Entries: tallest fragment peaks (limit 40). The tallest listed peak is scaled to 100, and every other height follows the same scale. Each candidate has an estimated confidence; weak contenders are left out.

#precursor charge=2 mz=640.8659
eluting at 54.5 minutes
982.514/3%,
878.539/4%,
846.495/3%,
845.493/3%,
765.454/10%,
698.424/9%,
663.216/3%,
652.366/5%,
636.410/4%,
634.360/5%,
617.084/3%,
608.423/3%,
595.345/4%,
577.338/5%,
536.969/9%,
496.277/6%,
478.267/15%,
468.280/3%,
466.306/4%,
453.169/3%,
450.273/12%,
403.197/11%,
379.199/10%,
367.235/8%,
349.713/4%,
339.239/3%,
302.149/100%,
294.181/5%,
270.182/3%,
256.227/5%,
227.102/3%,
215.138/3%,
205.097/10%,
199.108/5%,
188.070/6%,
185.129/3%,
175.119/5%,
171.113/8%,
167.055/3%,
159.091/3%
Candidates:
#1 EPLGVVGLITPW	99%
Bond coverage: 8 of 11 | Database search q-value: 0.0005 | Cleavage: one end was not made by the enzyme | Residues whose order the peaks leave open: E1-P2, L3-V5
Fragment matches: {"y1 +W": 205.097, "y2 +P": 302.149, "y3 +T": 403.197, "b2 +EP": 227.102, "b5 +LGV": 496.277, "b6 +V": 595.345, "b7 +G": 652.366, "b8 +L": 765.454, "b9 +I": 878.539, "b4-H2O": 379.199, "b5-H2O": 478.267, "b6-H2O": 577.338, "b7-H2O": 634.360, "a2": 199.108, "a5": 468.280, "int. LG": 171.113, "int. IT": 215.138, "int. LGV": 270.182, "int. PLGV": 367.235, "immonium W": 159.091}

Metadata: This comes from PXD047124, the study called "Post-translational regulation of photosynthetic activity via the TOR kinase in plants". This sample is of Nicotiana benthamiana origin. Sample details: material: leaf; treatment: biotin labelling; time: 30 min; extract: streptavidin enrichment of biotinylated proteins. Proteins were subjected to digestion with trypsin. Instrument: Q Exactive, HCD.